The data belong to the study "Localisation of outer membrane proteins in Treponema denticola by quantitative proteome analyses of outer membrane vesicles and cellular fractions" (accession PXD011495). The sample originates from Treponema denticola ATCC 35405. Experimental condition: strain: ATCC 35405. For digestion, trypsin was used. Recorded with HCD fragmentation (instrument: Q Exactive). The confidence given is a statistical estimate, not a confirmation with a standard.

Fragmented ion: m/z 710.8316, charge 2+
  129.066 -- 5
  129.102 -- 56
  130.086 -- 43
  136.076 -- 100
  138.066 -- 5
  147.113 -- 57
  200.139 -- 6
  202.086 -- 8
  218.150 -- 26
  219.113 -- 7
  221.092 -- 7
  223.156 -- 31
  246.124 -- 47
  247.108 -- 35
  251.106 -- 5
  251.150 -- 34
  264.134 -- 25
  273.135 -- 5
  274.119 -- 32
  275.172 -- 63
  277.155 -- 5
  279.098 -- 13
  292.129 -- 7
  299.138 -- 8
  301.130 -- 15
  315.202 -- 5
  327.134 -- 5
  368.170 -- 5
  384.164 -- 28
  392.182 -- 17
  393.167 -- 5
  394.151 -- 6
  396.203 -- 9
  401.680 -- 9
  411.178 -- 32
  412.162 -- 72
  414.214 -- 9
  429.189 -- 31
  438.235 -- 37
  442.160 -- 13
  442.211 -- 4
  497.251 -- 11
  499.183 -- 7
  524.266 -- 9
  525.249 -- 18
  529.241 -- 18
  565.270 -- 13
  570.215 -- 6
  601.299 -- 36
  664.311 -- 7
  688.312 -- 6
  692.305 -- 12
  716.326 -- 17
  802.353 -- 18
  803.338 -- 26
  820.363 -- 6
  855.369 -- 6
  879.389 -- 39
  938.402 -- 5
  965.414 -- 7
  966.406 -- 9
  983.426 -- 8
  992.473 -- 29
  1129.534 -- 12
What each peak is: 147.113: y1 +K, 218.150: y2 +A, 275.172: y3 +G, 438.235: y4 +Y, 601.299: y5 +Y, 716.326: y6 +D, 879.389: y7 +Y, 992.473: y8 +L, 1129.534: y9 +H, 565.270: y9^2, 292.129: b2 +QY, 429.189: b3 +H, 820.363: b6 +LYD, 983.426: b7 +Y, 129.102: y1-18, 130.086: y1-17, 200.139: y2-18, 274.119: b2-18, 411.178: b3-18, 412.162: b3-17, 524.266: b4-18, 525.249: b4-17, 688.312: b5-17, 802.353: b6-18, 803.338: b6-17, 401.680: b6-18^2, 965.414: b7-18, 966.406: b7-17, 264.134: a2, 129.066: int. GA, 221.092: int. YG, 223.156: int. HL-28, 251.150: int. HL, 273.135: int. YH-28, 277.155: int. LY, 279.098: int. YD, 299.138: int. YY-28, 301.130: int. YH, 327.134: int. YY, 392.182: int. LYD, 414.214: int. YHL, 442.160: int. YDY, 499.183: int. DYYG, 529.241: int. HLYD, 136.076: immonium Y
Candidates, best first: {"QYHLYDYYGAK": "99%"}
Molecular formula: C68H89N15O19
Matched intensity: 83%
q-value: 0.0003
Organism: Treponema denticola
Measured neutral mass: 1419.649 Da
Residues the ladder does not order: Q1-Y2